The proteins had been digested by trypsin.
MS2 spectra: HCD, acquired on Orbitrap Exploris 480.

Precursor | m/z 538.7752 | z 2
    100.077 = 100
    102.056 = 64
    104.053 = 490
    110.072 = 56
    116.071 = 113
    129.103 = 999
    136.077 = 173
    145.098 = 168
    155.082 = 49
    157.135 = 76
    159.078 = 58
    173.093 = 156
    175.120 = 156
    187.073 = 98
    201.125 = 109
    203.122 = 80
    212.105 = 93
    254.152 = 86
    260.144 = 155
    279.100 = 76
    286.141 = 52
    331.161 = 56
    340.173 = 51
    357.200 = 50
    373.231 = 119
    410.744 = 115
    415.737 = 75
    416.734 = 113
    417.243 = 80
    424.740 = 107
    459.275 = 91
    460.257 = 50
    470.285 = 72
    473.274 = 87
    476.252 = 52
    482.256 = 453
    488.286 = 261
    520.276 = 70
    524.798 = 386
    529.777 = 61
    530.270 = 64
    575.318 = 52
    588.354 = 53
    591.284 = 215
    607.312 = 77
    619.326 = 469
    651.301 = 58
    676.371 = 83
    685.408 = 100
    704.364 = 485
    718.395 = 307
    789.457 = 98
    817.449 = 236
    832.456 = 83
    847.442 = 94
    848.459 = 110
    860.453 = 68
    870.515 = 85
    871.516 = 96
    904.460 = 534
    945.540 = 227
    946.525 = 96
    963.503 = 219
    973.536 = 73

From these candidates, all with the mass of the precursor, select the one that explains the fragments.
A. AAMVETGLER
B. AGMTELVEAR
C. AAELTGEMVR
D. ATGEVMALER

Selected: D, ATGEVMALER. Matching the b and y ions to the spectrum gives 4 for A, 2 for B, 2 for C and 8 for D.

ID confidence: confident, 99%
Fragment ions:
102.056 imm E
104.053 imm M
145.098 a2
155.082 b2-H2O
173.093 b2
175.120 y1
212.105 b3-H2O
286.141 internal GEV
417.243 y3
488.286 y4
529.777 precursor-H2O++
619.326 y5
718.395 y6
847.442 y7
904.460 y8